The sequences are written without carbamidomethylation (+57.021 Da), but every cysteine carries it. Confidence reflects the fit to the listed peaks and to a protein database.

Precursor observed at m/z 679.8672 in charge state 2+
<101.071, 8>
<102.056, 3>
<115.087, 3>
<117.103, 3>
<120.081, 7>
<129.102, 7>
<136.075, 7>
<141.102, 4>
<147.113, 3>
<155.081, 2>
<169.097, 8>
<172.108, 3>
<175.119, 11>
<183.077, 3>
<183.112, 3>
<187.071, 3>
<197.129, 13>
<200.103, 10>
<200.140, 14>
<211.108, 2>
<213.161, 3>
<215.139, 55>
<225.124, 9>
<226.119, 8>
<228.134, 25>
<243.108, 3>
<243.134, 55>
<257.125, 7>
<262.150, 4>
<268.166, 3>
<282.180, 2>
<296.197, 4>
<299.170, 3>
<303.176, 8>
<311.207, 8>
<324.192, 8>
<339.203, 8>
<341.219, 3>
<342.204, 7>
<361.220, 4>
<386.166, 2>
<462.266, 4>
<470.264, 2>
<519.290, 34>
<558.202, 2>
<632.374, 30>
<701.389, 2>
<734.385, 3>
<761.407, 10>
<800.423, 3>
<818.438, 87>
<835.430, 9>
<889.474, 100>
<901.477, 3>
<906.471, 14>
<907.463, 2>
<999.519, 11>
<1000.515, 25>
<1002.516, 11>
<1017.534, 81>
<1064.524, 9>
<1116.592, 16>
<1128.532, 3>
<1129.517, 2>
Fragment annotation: 175.119 is y1 | 262.150 is y2 | 361.220 is y3 | 462.266 is y4 | 519.290 is y5 | 632.374 is y6 | 818.438 is y8 | 889.474 is y9 | 1017.534 is y10 | 1116.592 is y11 | 243.134 is b2 | 342.204 is b3 | 470.264 is b4 | 800.423 is y8-18 | 999.519 is y10-18 | 1000.515 is y10-17 | 225.124 is b2-18 | 324.192 is b3-18 | 102.056 is a1 | 215.139 is a2 | 172.108 is QA-28 internal | 187.071 is GE internal | 200.103 is QA internal | 200.140 is VQ-28 internal | 213.161 is LV internal | 228.134 is VQ internal | 257.125 is QAG internal | 299.170 is VQA internal | 341.219 is LVQ internal | 386.166 is QAGE internal | 101.071 is imm Q
Leading candidate: ELVQAGEIGTVSR
Reliability: firm, 99%
Mass error: -0.2 ppm
Cleavages seen: 10 of 12
Order not fixed by the main ion series: E1-L2, G6-E7

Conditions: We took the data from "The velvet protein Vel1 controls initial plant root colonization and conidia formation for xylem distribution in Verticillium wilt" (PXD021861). The sample was obtained from Verticillium dahliae JR2. Digestion of the proteins employed trypsin. Spectra from Q Exactive HF. Note that fragments of known charge are reported as if singly charged.